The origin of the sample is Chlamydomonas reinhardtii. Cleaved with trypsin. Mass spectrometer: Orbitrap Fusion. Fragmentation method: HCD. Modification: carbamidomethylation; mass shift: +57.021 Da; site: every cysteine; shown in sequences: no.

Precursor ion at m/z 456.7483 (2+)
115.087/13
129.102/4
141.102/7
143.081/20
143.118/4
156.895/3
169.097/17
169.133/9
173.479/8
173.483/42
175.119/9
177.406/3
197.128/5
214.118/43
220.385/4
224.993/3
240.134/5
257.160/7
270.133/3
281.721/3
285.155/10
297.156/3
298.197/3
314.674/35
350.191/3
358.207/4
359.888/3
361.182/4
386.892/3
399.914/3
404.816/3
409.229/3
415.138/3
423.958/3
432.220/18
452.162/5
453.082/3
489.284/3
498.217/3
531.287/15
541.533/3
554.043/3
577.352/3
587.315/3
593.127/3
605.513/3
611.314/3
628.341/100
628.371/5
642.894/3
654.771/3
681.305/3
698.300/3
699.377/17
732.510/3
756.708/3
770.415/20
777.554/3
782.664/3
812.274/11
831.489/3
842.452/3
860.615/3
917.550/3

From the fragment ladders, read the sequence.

The precursor at m/z 456.7483 with charge 2+ has a neutral mass of 911.482 Da.

For the y series, read from the C-terminus and start from water plus a proton (19.018):
y1 175.119: +156.101 = R
y 361.182: +186.063 = a mass that would fit W, or A + D, or E + G
y 432.220: +71.038 = A
y 531.287: +99.067 = V
y 628.341: +97.054 = P
y 699.377: +71.036 = A
y 770.415: +71.038 = A
Step from the final y ion to the whole peptide (MH+): 142.07 = perhaps A + A

The b series goes from the N-terminus, and its starting value is a proton (1.007):
b2 143.081: +142.074 = perhaps A + A
b3 214.118: +71.037 = A
b4 285.155: +71.037 = A

What the steps support is (142.074 Da)AAPVA(186.063 Da)R; they leave the rest open.

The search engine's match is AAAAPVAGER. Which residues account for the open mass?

AA weighs 142.074, for the gap of 142.074.
GE weighs 186.064, for the gap of 186.063.
Calculated mass 911.482 Da; observed 911.482 Da.

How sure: near certain, 99%
Labelled peaks: a2 (115.087), int(AP-CO) (141.102), b2 (143.081), int(AP) (169.097), int(PV-CO) (169.133), y1 (175.119), int(PV) (197.128), b3 (214.118), int(AAP) (240.134), a4 (257.160), b4 (285.155), y6++ (314.674), y7++ (350.191), y3 (361.182), y4 (432.220), y5 (531.287), y6-NH3 (611.314), y6 (628.341), y7 (699.377), y8 (770.415)